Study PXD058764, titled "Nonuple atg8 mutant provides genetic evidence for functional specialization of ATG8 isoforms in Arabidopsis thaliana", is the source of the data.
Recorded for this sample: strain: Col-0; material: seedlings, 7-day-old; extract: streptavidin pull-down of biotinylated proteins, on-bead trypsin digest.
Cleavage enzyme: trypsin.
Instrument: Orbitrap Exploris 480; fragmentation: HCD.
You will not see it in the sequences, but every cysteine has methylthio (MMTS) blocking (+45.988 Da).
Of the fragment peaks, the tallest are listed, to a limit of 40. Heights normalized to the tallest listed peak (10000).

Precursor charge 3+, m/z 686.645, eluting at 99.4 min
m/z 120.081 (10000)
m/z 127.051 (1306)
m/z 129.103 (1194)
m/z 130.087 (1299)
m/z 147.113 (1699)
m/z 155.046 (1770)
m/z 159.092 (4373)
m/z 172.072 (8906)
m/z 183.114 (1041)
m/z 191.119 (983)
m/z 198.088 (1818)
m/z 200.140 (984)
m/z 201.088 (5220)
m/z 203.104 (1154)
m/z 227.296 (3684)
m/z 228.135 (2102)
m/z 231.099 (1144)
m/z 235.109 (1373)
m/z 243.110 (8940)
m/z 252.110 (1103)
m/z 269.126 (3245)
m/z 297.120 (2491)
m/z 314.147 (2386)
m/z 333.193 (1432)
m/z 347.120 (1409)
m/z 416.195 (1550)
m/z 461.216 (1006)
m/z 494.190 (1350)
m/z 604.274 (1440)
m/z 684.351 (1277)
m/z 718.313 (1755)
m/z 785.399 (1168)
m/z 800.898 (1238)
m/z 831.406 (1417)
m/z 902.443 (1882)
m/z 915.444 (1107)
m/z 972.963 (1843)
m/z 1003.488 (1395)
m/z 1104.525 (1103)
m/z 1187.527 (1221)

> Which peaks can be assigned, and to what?
y5 604.274, y6 718.313, y7 831.406, y8 902.443, y9 1003.488, b2 172.072, b3 243.110, b4 314.147, b5 461.216, y2-H2O 201.088, b2-NH3 155.046, b4-NH3 297.120, internal-IN-CO 200.140, internal-TT 203.104, internal-IN 228.135, internal-TE 231.099, internal-FS 235.109, internal-NH 252.110, internal-SSGD 347.120, imm F 120.081

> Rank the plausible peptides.
GNAAFSSGDFTTAINHFTEA
Match confidence: 0.99

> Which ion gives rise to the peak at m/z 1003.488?
m/z 1003.488 is y9: the last 9 residues (TAINHFTEA), charge 1+.

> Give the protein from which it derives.
Hsp70-Hsp90 organizing protein 1 (HOP1, Q9LNB6), residues 9 to 28; the same sequence is also encoded elsewhere (other genes: 3).